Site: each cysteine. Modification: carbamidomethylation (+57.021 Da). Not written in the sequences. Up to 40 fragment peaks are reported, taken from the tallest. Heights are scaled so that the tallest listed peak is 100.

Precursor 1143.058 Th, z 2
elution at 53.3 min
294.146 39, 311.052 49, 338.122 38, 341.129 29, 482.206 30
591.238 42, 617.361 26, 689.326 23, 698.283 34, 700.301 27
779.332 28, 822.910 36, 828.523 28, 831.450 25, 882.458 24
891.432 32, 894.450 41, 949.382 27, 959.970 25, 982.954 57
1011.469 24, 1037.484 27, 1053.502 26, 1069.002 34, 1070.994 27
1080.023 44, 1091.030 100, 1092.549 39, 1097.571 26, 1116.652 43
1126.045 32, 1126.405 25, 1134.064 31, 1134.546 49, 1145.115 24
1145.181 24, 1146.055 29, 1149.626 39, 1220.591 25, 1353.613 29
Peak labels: [(617.361, "y6"), (1116.652, "y10"), (698.283, "b6"), (949.382, "b8 +NH"), (891.432, "b15²⁺"), (1134.064, "precursor-H2O²⁺"), (1134.546, "precursor-NH3²⁺")]
Top candidate: VSMHQDNHGYICLLIQGATK
Confidence in the match: 90%
Other contenders: none
Intensity explained: 18%; Bond coverage: 5 of 19; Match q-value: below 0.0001; Protein's organism: Homo sapiens; Observed mass: 2284.101 Da; Stretches of unproven order: V1-D6, N7-H8, G9-Y10, I11-L14, Q16-K20

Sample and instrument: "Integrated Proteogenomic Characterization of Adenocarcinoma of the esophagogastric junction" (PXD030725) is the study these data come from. Species of origin: Homo sapiens. Recorded for this sample: material: esophagogastric junction tissue. Proteins were digested with trypsin. The instrument was autoflex.